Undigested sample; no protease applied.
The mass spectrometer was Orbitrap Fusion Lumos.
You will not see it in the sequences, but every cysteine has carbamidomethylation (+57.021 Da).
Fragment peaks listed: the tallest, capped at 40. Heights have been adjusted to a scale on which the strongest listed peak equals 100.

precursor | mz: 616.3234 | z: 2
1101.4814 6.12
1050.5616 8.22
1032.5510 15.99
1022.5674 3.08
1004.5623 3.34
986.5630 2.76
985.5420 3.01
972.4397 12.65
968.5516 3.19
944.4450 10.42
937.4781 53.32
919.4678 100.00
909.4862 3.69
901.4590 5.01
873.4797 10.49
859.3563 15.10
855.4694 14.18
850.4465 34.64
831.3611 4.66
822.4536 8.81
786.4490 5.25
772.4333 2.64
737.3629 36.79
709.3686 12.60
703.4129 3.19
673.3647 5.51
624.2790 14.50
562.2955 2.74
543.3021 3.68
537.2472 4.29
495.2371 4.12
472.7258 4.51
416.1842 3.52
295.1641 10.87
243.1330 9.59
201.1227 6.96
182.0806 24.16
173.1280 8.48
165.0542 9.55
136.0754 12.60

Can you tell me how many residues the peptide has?
10 residues long.

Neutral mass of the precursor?
Evaluating 2 × (m/z − 1.00728) gives 1230.632 Da.

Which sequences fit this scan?
M[Oxidation]PIHELLSLY [confident, 99%]

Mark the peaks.
imm. Y (136.08), int(LS-CO) (173.13), y1 (182.08), int(LS) (201.12), int(EL) (243.13), y2 (295.16), b4 (495.24), b5 (624.28), b6-CH4SO (673.36), int(PIHELL) (703.41), a6 (709.37), b6 (737.36), b7-CH4SO (786.45), a7 (822.45), b7 (850.45), b8-CH4SO (873.48), a8 (909.49), b8-H2O (919.47), b8 (937.48), b9-CH4SO (986.56), a9 (1022.57), b9-H2O (1032.55), b9 (1050.56)

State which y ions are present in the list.
y1 and y2.

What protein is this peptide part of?
Mesoderm induction early response protein 1 (MIER1, Q8N108, Homo sapiens), residues 64 to 73.